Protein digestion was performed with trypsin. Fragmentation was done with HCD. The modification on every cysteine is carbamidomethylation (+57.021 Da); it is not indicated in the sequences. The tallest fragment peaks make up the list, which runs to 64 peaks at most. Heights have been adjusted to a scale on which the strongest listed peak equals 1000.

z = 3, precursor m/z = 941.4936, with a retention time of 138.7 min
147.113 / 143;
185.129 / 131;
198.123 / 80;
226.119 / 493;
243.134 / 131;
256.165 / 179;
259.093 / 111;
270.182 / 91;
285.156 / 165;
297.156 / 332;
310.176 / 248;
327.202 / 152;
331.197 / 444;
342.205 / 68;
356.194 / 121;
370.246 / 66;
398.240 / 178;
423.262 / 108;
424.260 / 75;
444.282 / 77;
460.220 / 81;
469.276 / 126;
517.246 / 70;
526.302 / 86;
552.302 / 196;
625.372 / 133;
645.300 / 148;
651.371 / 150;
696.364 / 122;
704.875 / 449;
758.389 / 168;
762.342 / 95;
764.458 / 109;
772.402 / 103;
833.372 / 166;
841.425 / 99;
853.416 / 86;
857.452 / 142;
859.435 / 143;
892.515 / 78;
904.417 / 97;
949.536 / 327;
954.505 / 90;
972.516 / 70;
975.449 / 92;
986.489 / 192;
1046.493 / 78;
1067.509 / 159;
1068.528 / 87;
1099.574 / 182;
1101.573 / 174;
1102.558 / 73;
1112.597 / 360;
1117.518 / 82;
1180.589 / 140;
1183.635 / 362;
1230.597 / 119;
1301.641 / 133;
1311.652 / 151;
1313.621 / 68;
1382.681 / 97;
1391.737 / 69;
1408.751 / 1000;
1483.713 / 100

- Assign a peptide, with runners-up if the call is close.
    IAAAAAGVM[Oxidation]SLEEALPQAYGQLVEIYK, probability 0.99

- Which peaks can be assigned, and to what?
  y1	147.113
b2	185.129
internal PQ-CO	198.123
internal PQ	226.119
internal LE	243.134
b3	256.165
internal EE	259.093
internal AAAA	285.156
internal PQA	297.156
y2	310.176
b4	327.202
internal LVE	342.205
a5	370.246
b5	398.240
y3	423.262
internal PQAY	460.220
b6	469.276
b7	526.302
y4	552.302
b8	625.372
internal PQAYGQ	645.300
y5	651.371
y12-NH3++	696.364
y12++	704.875
y6	764.458
b9	772.402
b10-H2O	841.425
b10	859.435
y7	892.515
y8	949.536
b11-H2O	954.505
b11	972.516
b12	1101.573
y9	1112.597
y10	1183.635
b13	1230.597
b14	1301.641
y12-NH3	1391.737
y12	1408.751
Apparently also in the isolation window: GVLETAMLDVMYDIPSK [z=2] - b3 270.182, y3 331.197, y4 444.282, y7 853.416, y9 1067.509, y10 1180.589, y13 1483.713